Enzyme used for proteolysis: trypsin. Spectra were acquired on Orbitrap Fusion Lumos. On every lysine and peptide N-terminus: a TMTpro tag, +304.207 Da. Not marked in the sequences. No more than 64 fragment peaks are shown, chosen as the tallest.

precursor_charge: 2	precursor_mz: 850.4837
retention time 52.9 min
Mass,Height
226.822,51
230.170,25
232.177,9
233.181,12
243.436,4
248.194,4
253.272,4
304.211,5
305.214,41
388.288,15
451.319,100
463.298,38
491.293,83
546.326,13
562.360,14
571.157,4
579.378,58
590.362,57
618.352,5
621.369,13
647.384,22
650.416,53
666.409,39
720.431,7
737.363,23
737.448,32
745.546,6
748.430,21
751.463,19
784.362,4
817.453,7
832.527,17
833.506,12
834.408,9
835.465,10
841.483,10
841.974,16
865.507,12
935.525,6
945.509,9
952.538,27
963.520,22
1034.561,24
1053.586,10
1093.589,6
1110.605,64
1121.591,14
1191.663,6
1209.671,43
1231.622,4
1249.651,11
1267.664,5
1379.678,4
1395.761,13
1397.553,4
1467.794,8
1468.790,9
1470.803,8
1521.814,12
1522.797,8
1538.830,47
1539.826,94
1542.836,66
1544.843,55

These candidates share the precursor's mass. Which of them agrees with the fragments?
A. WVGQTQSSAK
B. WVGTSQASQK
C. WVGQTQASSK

WVGTSQASQK, listed as B.

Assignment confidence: 0.99
Assignments:
305.214,cleaved tag
451.319,y1
463.298,a1
491.293,b1
579.378,y2
590.362,b2
647.384,b3
666.409,y3
737.448,y4
748.430,b4
817.453,b5-H2O
835.465,b5
841.483,p-H2O++
841.974,p-NH3++
865.507,y5
935.525,a6
945.509,b6-H2O
952.538,y6
963.520,b6
1034.561,b7
1053.586,y7
1093.589,y8-NH3
1110.605,y8
1121.591,b8
1191.663,y9-H2O
1209.671,y9
1249.651,b9